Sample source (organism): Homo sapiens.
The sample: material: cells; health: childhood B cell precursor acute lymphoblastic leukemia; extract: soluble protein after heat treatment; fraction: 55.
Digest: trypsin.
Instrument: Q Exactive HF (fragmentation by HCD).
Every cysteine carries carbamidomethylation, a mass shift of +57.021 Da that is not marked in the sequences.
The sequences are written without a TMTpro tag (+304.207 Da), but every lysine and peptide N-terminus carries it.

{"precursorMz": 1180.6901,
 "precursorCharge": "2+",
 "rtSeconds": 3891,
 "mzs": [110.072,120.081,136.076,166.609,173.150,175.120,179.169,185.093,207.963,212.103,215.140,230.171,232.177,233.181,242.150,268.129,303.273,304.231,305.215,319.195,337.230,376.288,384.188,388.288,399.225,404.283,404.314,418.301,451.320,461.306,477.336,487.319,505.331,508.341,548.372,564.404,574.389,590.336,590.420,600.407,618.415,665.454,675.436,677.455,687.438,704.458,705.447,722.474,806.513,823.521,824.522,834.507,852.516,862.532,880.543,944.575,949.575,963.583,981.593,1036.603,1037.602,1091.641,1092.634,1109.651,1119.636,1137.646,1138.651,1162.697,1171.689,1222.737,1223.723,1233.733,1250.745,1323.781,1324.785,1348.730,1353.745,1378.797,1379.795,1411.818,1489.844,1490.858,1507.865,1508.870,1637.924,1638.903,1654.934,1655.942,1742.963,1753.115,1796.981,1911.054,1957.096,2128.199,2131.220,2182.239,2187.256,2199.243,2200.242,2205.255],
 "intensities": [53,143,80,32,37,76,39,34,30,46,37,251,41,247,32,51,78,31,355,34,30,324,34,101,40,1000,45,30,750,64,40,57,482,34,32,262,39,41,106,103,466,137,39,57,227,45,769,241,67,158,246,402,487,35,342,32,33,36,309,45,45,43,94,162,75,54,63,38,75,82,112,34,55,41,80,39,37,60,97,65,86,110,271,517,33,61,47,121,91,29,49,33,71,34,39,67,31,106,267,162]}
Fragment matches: 451.320 (y1); 564.404 (y2); 665.454 (y3); 722.474 (y4); 823.521 (y5); 880.543 (y6); 981.593 (y7); 1109.651 (y8); 1222.737 (y9); 1323.781 (y10); 1507.865 (y12); 1654.934 (y13); 404.283 (b1); 505.331 (b2); 618.415 (b3); 705.447 (b4); 852.516 (b5); 949.575 (b6); 1036.603 (b7); 1137.646 (b8); 1378.797 (b10); 704.458 (y4-18); 862.532 (y6-18); 963.583 (y7-18); 1091.641 (y8-18); 1092.634 (y8-17); 1489.844 (y12-18); 487.319 (b2-18); 600.407 (b3-18); 687.438 (b4-18); 834.507 (b5-18); 1119.636 (b8-18); 376.288 (a1); 477.336 (a2); 590.420 (a3); 677.455 (a4); 824.522 (a5); 1171.689 (prec-17^2); 185.093 (int(PS)); 215.140 (int(TL)); 242.150 (int(LQ)); 399.225 (int(PSTL)); 120.081 (F immonium); 305.215 (tag ion); 1037.602 (b7 isotope); 1138.651 (b8 isotope); 1324.785 (y10 isotope); 1379.795 (b10 isotope); 1490.858 (y12-18 isotope); 1508.870 (y12 isotope); 1655.942 (y13 isotope)
Top hit: VTLSFPSTLQTGTGTLK via the M+1 peak [good]
Modifications: only the fixed ones
Chemical formula: C94[13C]14H181N21[15N]4O32
Matched intensity: 76%
Backbone bonds with an ion: 16 of 16
Neutral mass: 2359.366 Da (M+1 peak)